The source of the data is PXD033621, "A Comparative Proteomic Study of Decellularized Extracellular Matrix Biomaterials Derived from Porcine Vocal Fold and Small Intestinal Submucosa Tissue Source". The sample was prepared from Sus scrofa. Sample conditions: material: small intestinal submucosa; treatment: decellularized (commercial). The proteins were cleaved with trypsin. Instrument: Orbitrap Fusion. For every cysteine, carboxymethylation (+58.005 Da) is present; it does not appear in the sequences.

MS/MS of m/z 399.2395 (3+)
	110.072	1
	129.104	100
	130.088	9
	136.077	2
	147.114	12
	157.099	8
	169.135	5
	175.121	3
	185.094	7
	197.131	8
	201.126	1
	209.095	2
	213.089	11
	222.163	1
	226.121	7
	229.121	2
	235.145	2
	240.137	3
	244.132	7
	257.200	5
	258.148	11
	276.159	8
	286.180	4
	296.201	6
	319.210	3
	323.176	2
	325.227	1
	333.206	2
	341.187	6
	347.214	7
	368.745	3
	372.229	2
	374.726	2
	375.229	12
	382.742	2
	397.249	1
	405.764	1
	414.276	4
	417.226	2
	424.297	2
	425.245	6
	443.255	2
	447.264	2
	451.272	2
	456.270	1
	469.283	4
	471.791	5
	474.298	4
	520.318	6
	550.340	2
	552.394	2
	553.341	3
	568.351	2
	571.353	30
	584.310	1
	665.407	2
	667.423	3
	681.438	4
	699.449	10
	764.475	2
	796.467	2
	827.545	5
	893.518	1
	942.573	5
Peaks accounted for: 147.114 = y1; 276.159 = y2; 375.229 = y3; 474.298 = y4; 571.353 = y5; 286.180 = y5++; 699.449 = y6; 827.545 = y7; 414.276 = y7++; 942.573 = y8; 471.791 = y8++; 520.318 = y9++; 347.214 = y9+++; 157.099 = b2; 130.088 = y1-NH3; 258.148 = y2-H2O; 553.341 = y5-H2O; 681.438 = y6-H2O; 405.764 = y7-NH3++; 240.137 = b5-H2O++; 129.104 = a2; 169.135 = int. VP-CO; 185.094 = int. PD-CO; 197.131 = int. VP; 201.126 = int. VE-CO; 213.089 = int. PD; 229.121 = int. VE; 244.132 = int. DK; 257.200 = int. KK; 296.201 = int. PVV; 325.227 = int. KPV; 341.187 = int. PDK; 372.229 = int. DKK; 424.297 = int. KPVV; 425.245 = int. PVVE; 469.283 = int. PDKK; 665.407 = int. PDKKPV
Peptide call: GVPDKKPVVEK [very strong]
Modifications: none
Theoretical neutral mass: 1194.6972 Da
Precursor error: -0.5 ppm
Explained intensity: 85%
Backbone bonds with an ion: 9 of 10
Precursor neutral mass: 1194.697 Da